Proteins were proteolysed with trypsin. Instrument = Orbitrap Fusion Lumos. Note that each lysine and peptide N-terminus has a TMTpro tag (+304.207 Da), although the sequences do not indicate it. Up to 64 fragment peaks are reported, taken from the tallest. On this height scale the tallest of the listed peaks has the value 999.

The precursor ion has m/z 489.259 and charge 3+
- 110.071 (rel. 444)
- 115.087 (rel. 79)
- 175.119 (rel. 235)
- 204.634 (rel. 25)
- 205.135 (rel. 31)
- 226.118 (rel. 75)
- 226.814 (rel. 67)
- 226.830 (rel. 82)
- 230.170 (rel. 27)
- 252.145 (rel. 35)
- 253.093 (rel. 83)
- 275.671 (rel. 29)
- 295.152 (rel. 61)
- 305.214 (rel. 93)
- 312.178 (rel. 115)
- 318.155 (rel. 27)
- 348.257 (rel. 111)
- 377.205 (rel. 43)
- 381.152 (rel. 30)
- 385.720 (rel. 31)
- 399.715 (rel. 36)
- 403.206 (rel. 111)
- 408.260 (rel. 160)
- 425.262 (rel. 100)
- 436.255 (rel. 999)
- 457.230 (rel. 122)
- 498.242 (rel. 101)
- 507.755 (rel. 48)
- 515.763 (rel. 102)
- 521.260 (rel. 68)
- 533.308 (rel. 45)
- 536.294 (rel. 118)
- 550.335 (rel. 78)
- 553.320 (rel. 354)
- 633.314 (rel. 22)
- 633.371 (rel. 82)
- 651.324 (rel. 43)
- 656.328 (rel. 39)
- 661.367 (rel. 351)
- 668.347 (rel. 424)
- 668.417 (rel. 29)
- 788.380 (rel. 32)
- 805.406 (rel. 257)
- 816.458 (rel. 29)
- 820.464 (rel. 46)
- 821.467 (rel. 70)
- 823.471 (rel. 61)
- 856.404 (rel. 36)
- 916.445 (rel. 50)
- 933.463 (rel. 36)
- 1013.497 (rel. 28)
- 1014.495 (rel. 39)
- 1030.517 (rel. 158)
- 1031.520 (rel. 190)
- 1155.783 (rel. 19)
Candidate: MPQHDQLHR
Est. probability: 99%
Modified residues: only the fixed ones; Monoisotopic mass: 1464.7581 Da; Intensity explained: 81%; Bonds covered: 8 of 8; Precursor neutral mass: 1464.755 Da; Residues whose order the peaks leave open: none
Matched peaks: y1 175.119, y2 312.178, y3 425.262, y4 553.320, y5 668.347, y6 805.406, y6^2 403.206, y7 933.463, y8 1030.517, y8^2 515.763, b1 436.255, b2 533.308, b3 661.367, b4^2 399.715, b5^2 457.230, b6^2 521.260, y2-17 295.152, y4-17 536.294, y5-17 651.324, y6-17 788.380, y7-17 916.445, y8-17 1013.497, a1 408.260, a3 633.371, int(PQ) 226.118, int(HD) 253.093, int(QHD) 381.152, imm H 110.071, intact tag 305.214, y8 isotope 1031.520